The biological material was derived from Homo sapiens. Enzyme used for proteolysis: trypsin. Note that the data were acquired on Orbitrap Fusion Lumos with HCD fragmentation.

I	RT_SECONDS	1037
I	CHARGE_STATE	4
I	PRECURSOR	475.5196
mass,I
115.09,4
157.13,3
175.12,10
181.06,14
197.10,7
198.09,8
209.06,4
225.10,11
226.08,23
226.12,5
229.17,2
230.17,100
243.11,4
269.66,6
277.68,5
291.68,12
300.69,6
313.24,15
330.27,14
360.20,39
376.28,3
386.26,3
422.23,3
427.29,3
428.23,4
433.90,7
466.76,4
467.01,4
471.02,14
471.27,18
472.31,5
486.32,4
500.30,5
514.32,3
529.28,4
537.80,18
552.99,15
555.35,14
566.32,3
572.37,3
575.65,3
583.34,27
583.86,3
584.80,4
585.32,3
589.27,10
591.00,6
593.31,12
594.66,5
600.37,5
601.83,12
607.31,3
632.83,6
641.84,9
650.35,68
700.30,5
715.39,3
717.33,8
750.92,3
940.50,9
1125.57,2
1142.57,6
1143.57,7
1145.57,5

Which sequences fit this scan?
QNK[+229.1629]PQK[+229.1629]QNDGQR
Posterior probability: 99%

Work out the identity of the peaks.
175.12 -> y1, 225.10 -> b2-18, 226.08 -> b2-17, 226.12 -> int(PQ), 230.17 -> tag ion, 243.11 -> b2, 291.68 -> b3-18^2+, 300.69 -> b3^2+, 360.20 -> y3, 433.90 -> y9^3+, 471.02 -> precursor-18^4+, 471.27 -> precursor-17^4+, 472.31 -> int(NK[+229.1629]), 486.32 -> int(QK[+229.1629]), 529.28 -> y7-17^2+, 537.80 -> y7^2+, 552.99 -> y10^3+, 572.37 -> a3, 583.34 -> b3-17, 589.27 -> y5, 591.00 -> y11^3+, 593.31 -> y8-17^2+, 600.37 -> b3, 601.83 -> y8^2+, 641.84 -> y9-17^2+, 650.35 -> y9^2+, 700.30 -> y6-17, 715.39 -> int(K[+229.1629]QND), 717.33 -> y6, 940.50 -> int(PQK[+229.1629]QND)

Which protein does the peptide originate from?
Bifunctional glutamate/proline--tRNA ligase (EPRS1, P07814), residues 975 to 986.

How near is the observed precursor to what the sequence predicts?
The error is +0.3 ppm relative to the theoretical m/z of 475.5195.

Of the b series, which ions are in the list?
b2 and b3.

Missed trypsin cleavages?
n = 1; after K6.